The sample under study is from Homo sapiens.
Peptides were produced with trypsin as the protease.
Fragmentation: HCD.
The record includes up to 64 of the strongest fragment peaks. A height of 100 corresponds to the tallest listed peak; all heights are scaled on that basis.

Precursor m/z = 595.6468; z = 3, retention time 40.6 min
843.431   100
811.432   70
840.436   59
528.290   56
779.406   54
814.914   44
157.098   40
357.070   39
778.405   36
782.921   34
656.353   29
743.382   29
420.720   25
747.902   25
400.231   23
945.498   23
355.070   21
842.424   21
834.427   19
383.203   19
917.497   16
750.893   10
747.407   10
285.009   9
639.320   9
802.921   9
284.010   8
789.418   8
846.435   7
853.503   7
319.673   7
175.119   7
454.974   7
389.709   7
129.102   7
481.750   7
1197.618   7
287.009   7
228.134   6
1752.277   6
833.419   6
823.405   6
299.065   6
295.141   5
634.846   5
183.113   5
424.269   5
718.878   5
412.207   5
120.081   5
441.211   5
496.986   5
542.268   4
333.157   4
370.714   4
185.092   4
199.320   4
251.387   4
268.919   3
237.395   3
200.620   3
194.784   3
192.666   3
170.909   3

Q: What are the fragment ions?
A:
175.12 → y(1) +R
400.23 → y(3) +PQ
200.62 → y(3)++
528.29 → y(5) +GA
656.35 → y(6) +Q
743.38 → y(7) +S
840.44 → y(8) +P
420.72 → y(8)++
1197.62 → y(11) +PM(ox)L
750.89 → y(13)++ +FR
779.41 → y(14)++ +G
814.91 → y(15)++ +A
843.43 → y(16)++ +G
157.10 → b(2) +VG
228.13 → b(3) +A
945.50 → b(9)
383.20 → y(3)-NH3
639.32 → y(6)-NH3
823.41 → y(8)-NH3
412.21 → y(8)-NH3++
542.27 → y(10)-NH3++
747.41 → y(14)-CH4SO++
782.92 → y(15)-CH4SO++
811.43 → y(16)-CH4SO++
834.43 → y(16)-H2O++
129.10 → a(2)
185.09 → PS internal
333.16 → GAGF internal
441.21 → PSQGA internal
120.08 → imm F

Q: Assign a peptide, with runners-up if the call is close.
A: VGAGFRPM(ox)LPSQGAPQR (99%)

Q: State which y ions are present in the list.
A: y1, y3, y5, y6, y7, y8, y11, y13, y14, y15 and y16.

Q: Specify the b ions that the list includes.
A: b2, b3 and b9.

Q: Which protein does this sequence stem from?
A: Transcription factor 19 (TCF19, Q9Y242), residues 145 to 161.